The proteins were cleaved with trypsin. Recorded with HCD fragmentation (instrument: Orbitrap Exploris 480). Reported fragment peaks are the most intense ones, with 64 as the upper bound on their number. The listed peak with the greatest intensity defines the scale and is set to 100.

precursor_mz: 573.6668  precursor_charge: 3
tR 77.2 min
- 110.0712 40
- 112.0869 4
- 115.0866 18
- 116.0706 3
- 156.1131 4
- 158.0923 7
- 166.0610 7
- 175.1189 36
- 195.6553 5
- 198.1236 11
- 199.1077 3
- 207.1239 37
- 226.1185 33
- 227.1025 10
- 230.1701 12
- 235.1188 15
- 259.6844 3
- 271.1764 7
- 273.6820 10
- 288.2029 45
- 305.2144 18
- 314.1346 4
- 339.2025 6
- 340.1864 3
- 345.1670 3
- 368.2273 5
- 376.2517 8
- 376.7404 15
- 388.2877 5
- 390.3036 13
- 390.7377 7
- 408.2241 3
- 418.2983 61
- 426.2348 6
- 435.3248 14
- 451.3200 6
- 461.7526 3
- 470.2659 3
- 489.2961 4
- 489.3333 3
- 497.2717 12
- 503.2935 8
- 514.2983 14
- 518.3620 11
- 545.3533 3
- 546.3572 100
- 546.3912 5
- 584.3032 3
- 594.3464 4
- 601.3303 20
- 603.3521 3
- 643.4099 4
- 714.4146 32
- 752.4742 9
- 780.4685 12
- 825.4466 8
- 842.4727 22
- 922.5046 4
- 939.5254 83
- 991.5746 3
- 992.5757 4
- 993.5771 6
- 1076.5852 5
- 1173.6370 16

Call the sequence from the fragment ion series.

Precursor: m/z 573.6668; charge: 3+; neutral mass: 1717.979 Da.

We read the y series from the C-terminus, starting from water plus a proton (19.018):
y1 175.1189: +156.1011 = R
y2 288.2029: +113.0840 = L/I
y4 514.2983: +226.0954 = perhaps E + P (order unknown)
y5 601.3303: +87.0320 = S
y6 714.4146: +113.0843 = L/I
y7 842.4727: +128.0581 = Q
y8 939.5254: +97.0527 = P
y9 1076.5852: +137.0598 = H
y10 1173.6370: +97.0518 = P
Gap between the last y ion and the whole peptide (MH+): 545.35 = perhaps L/I + Q, after taking off the terminal +304.21 (order unknown)

b ladder from the N-terminus, baseline proton = 1.007:
b1 418.2983: +417.2910 = L/I with the terminal +304.21
b2 546.3572: +128.0589 = Q
b3 643.4099: +97.0527 = P
b4 780.4685: +137.0586 = H

So far the sequence reads [TMTpro]-LQPHPQLS[226.0954]LR, with masses in place of the unread parts. L = Leu or Ile.

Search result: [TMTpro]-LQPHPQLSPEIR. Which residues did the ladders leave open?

Gap 226.0954 -> PE (226.095)
Its calculated mass is 1717.980 Da, and the precursor gives 1717.979.

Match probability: 0.99
Peak assignments: 175.1189 (y1+); 288.2029 (y2+); 514.2983 (y4+); 601.3303 (y5+); 714.4146 (y6+); 842.4727 (y7+); 939.5254 (y8+); 470.2659 (y8++); 1076.5852 (y9+); 1173.6370 (y10+); 418.2983 (b1+); 546.3572 (b2+); 643.4099 (b3+); 780.4685 (b4+); 390.7377 (b4++); 503.2935 (b6++); 603.3521 (b8++); 158.0923 (y1-NH3+); 271.1764 (y2-NH3+); 497.2717 (y4-NH3+); 584.3032 (y5-NH3+); 825.4466 (y7-NH3+); 922.5046 (y8-NH3+); 461.7526 (y8-NH3++); 594.3464 (b8-H2O++); 390.3036 (a1+); 518.3620 (a2+); 752.4742 (a4+); 198.1236 (int QP-CO); 199.1077 (int PE-CO); 207.1239 (int PH-CO); 226.1185 (int QP); 227.1025 (int PE); 235.1188 (int PH); 314.1346 (int SPE); 339.2025 (int PQL); 340.1864 (int PEI); 426.2348 (int PQLS); 110.0712 (imm H); 112.0869 (imm R-NH3); 305.2144 (whole tag)